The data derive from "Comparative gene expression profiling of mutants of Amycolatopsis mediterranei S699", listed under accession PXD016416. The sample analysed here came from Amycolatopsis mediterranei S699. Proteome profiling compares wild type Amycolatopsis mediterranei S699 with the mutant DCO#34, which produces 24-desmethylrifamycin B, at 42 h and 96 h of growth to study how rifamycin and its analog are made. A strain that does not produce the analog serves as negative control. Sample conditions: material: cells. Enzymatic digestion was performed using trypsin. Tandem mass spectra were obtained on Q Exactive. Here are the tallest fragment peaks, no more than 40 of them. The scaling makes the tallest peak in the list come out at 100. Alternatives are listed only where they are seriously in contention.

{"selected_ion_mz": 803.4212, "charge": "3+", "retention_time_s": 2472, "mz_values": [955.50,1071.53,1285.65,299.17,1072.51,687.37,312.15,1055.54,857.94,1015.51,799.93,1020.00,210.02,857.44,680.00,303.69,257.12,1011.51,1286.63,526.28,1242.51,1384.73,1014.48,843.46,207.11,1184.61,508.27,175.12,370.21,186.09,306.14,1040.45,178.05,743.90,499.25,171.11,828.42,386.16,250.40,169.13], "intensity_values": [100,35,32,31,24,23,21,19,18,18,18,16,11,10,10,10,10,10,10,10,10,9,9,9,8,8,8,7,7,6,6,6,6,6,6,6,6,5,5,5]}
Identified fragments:
y8	828.42
y10	1014.48
y11	1071.53
y12	1184.61
y13	1285.65
y14	1384.73
y16^2	799.93
y17^2	857.44
y19^2	955.50
y20^2	1020.00
y21^2	1055.54
b2	171.11
b3	299.17
b4	370.21
b5	499.25
y20-NH3^2	1011.51
int. GQ	186.09
int. GQA	257.12
int. PVD	312.15
y17^2 M+1	857.94
Possible sequences:
#1 LGQAEPVDLTVTIGGEQRPGGGEK	99%
Modifications: none
Chemical formula: C102H170N30O37
Calculated monoisotopic mass: 2407.2343 Da
Precursor error: +3.1 ppm
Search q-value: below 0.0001
Protein match: L-glutamate gamma-semialdehyde dehydrogenase (RAM_13525, A0A9R0NV43)
Location: 35-58
Residues the ladder does not order: L1-G2, P6-V7, L9-T10, G15-E16, Q17-K24